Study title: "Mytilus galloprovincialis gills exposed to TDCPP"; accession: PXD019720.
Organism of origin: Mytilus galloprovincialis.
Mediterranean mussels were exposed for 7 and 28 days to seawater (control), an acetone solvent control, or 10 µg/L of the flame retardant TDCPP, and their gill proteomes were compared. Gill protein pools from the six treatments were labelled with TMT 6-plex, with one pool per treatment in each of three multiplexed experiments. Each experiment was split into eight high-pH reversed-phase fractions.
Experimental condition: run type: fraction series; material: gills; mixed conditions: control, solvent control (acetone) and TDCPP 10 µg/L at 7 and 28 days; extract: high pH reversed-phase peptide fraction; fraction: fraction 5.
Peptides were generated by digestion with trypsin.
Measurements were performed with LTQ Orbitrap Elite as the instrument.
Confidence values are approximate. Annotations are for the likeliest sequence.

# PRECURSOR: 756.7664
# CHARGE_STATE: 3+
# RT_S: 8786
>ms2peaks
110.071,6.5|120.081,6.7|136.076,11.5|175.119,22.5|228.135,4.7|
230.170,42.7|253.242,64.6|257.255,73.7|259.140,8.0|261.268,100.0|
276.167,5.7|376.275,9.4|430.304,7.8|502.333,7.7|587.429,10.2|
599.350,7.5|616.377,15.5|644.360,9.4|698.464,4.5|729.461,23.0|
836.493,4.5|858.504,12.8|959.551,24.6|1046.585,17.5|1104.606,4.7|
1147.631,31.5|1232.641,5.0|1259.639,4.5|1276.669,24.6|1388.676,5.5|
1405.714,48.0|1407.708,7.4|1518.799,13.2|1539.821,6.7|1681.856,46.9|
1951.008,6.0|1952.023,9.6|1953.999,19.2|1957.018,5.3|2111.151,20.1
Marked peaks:
175.119 → y1
276.167 → y2
502.333 → y4
616.377 → y5
729.461 → y6
858.504 → y7
959.551 → y8
1046.585 → y9
1147.631 → y10
1276.669 → y11
1405.714 → y12
1518.799 → y13
1681.856 → y14
587.429 → b1
1539.821 → b9
259.140 → y2-NH3
599.350 → y5-NH3
1259.639 → y11-NH3
228.135 → int LN
136.076 → immonium Y
230.170 → intact tag
Best hit: (tmt)-K(tmt)YIEETSTELNLLTR (confidence 99%)
Formula: C95[13C]8H172N22[15N]2O32
Calculated monoisotopic mass: 2267.2779 Da
Error: -0.2 ppm
Cleavages seen: 13 of 14
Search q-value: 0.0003
Source protein: Choline transporter-like protein (MGAL_10B072569, A0A8B6BWI3)
Protein positions: 64-78
Neutral mass: 2267.277 Da
Stretches of unproven order: none